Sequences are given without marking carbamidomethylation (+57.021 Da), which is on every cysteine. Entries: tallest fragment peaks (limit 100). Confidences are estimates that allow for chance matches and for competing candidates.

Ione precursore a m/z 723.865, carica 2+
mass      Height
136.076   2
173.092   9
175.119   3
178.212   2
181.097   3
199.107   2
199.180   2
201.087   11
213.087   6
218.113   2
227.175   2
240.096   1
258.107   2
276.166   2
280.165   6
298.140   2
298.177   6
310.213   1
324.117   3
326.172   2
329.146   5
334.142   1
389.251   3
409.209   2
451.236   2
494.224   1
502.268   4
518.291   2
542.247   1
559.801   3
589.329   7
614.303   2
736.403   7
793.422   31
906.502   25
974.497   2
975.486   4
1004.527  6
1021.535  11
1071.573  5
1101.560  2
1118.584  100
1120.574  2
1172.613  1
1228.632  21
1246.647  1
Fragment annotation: 173.092 a2, 175.119 y1, 201.087 b2, 213.087 int PD, 240.096 int EQ-H2O, 258.107 int EQ, 276.166 y2, 326.172 int PDL, 329.146 b3, 389.251 y3, 502.268 y9-H2O++, 518.291 y4, 559.801 y10++, 589.329 y5, 736.403 y6, 793.422 y7, 906.502 y8, 1021.535 y9, 1101.560 y10-NH3, 1118.584 y10, 1228.632 y11-H2O, 1246.647 y11
Candidate peptides:
#1 AEQPDLGFAELTR (very high)
Modified residues: none | Chemical formula: C63H99N17O22 | Theoretical neutral mass: 1445.7151 Da | Measured neutral mass: 1445.715 Da | Order taken from the database: A1-E2

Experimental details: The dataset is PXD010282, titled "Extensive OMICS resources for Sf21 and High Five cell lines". Species in the dataset: Spodoptera frugiperda and Trichoplusia ni. Sample details: strain: High Five; material: cells; extract: tryptic peptides, high pH reversed-phase prefractionated; method: MaxQuant Andromeda peak list, HCD FTMS. Proteolytic enzyme: trypsin. The peak lists were processed by MaxQuant, which moves fragments of known charge to their 1+ m/z.